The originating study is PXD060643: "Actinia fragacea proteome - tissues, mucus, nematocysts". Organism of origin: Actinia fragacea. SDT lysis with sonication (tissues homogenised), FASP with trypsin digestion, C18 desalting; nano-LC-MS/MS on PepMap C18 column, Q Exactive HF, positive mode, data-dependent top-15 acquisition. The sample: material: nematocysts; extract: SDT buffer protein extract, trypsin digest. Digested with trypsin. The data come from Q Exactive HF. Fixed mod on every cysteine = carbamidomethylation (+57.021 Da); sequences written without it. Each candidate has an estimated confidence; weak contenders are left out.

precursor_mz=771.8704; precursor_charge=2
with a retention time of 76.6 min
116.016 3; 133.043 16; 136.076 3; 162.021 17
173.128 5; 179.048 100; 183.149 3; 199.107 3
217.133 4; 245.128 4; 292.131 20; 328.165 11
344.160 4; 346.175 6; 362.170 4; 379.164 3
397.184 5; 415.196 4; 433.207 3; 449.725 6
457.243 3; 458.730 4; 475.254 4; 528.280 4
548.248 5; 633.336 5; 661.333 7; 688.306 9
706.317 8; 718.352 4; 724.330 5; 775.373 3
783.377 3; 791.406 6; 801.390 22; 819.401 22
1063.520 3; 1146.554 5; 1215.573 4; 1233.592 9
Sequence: LPTYWGTPFTSIC
Chance of being right: 99%
Alternative assignments: none found
PTMs: only the fixed ones
Formula: C73H103N15O20S
Calculated mass: 1541.7225 Da
Precursor error: +2.5 ppm
Explained intensity: 81%
Protein: Uncharacterized skeletal organic matrix protein 5-like (LOC116303606, A0A6P8IS24)
Residues: 54-66
Precursor neutral mass: 1541.726 Da
Peptide ends: one end was not made by the enzyme
Order taken from the database: L1-Y4, P8-F9
Peaks accounted for:
y1: 179.048
b7: 819.401
b7-H2O: 801.390
y2: 292.131
immonium C(cam): 133.043
int. TPF-H2O: 328.165
b11-H2O: 1233.592
y6-H2O: 706.317
b5: 661.333
int. TPF: 346.175
a7: 791.406
int. PTYW: 548.248
a5: 633.336
y6: 724.330
b10-H2O: 1146.554
int. PTY: 362.170
int. PF-CO: 217.133
int. PF: 245.128
b4: 475.254
int. PTY-H2O: 344.160
b6: 718.352
b9: 1063.520
y3: 379.164
int. PFTS: 433.207
int. PT: 199.107
b4-H2O: 457.243
immonium Y: 136.076
a2: 183.149